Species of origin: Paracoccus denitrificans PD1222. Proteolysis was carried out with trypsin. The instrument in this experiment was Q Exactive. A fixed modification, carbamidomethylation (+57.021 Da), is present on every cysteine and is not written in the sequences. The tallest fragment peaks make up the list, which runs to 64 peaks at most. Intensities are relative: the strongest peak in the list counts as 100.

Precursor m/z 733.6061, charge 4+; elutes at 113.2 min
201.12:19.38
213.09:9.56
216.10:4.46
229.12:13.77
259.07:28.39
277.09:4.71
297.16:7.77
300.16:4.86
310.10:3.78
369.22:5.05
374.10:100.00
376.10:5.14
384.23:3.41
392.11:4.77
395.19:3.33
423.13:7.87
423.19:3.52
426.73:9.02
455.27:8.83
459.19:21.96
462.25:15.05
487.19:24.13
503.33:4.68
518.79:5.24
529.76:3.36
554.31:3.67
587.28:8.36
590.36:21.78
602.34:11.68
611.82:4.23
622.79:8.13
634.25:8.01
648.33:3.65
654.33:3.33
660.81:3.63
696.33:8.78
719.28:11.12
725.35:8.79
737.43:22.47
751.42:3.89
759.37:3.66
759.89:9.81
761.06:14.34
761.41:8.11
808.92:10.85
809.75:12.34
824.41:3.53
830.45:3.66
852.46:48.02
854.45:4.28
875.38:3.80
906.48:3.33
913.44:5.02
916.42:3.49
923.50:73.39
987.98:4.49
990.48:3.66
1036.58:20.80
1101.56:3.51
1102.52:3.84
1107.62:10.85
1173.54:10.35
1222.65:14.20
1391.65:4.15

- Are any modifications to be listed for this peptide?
  Yes. To report: oxidation on M2.

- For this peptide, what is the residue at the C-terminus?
  R, that is, arginine.

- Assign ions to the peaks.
  374.10 [b3-H2O], 923.50 [y8], 852.46 [y7], 259.07 [b2-H2O], 487.19 [b4-H2O], 737.43 [y6], 590.36 [y5], 1036.58 [y9], 201.12 [internal SL], 462.25 [y8 2+], 1222.65 [y11], 229.12 [internal DL], 809.75 [y21 3+], 719.28 [internal PAQCFD], 1107.62 [y10], 213.09 [b2-CH4SO], 426.73 [y7 2+], 455.27 [internal ANLR], 634.25 [b5-H2O], 423.13 [internal CFD], 297.16 [internal PAQ], 518.79 [y9 2+], 369.22 [y6 2+], 913.44 [y16 2+], 300.16 [internal DAL], 392.11 [b3], 277.09 [b2], 503.33 [y4], 611.82 [y11 2+], 554.31 [y10 2+], 384.23 [internal NLR]

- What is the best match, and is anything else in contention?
    EM[Oxidation]DLFANLRPAQCFDALADFSSLKR | confident

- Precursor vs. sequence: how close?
  The calculated m/z is 733.6087, so the error is -3.5 ppm.

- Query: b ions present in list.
  b2 and b3.